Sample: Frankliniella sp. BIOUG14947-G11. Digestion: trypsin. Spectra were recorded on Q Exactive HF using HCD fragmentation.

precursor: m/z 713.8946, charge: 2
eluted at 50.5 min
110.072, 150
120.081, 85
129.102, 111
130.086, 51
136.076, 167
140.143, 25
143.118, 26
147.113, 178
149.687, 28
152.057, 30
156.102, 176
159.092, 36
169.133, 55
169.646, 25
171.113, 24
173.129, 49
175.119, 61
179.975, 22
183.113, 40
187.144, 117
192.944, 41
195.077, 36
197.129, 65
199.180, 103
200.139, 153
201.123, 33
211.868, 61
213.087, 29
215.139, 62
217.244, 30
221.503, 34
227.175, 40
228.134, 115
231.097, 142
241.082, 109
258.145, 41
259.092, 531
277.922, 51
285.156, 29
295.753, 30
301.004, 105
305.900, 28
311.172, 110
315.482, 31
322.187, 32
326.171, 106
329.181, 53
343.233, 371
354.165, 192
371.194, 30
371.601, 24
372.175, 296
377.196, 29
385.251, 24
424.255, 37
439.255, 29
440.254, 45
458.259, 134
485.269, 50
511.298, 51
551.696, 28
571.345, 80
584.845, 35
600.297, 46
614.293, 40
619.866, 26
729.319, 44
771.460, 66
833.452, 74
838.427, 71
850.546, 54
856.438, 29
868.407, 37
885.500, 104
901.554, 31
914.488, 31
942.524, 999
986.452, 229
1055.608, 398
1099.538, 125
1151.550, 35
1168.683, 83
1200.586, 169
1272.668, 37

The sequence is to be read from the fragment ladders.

The precursor at m/z 713.8946, charge 2+, has a neutral mass of 1425.775 Da.

y series (read from the C-terminus; start 19.018, water plus a proton):
y1 147.113: +128.095 = K
y3 343.233: +196.120 = a mass that would fit P + V
y4 458.259: +115.026 = D
y5 571.345: +113.086 = L/I
y? 771.460: +200.115 = a mass that would fit L/I + S, or T + V
y? 885.500: +114.040 = N
y? 942.524: +57.024 = G
y? 1055.608: +113.084 = L/I
y? 1168.683: +113.075 = L/I
From the last y ion to the whole peptide (MH+): 258.10 = possibly E + E

With a proton (1.007) as the starting point, the b ladder from the N-terminus reads:
b2 259.092: +258.085 = possibly E + E
b3 372.175: +113.083 = L/I
b? 856.438: +484.263 = a stretch of undetermined residues

That gives [gap 258.085]LLGN[gap 200.115]LD[gap 196.120]K; these steps do not settle the rest. Leu and Ile weigh the same, so both are written L.

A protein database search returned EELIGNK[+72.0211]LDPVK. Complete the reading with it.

The gap of 258.085 is EE, calculated 258.085.
The gap of 200.115 is K[+72.0211], calculated 200.116.
The gap of 196.120 is PV, calculated 196.121.
Peptide mass: 1425.772 Da (calculated).

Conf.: very likely, 90%
Assignments: y1 (147.11), y3 (343.23), y4 (458.26), y5 (571.35), y6 (771.46), y7 (885.50), y8 (942.52), y9 (1055.61), y10 (1168.68), y10 2+ (584.85), b2 (259.09), b3 (372.18), b7 (856.44), y1-H2O (129.10), y1-NH3 (130.09), y4-H2O (440.25), b2-H2O (241.08), b3-H2O (354.17), b7-H2O (838.43), a2 (231.10), int. IG-CO (143.12), int. PV-CO (169.13), int. IG (171.11), int. PV (197.13), int. LI-CO (199.18), int. DP (213.09), int. LI (227.18), int. IGN (285.16), int. LDP (326.17), int. IGNK[+72.0211] (485.27)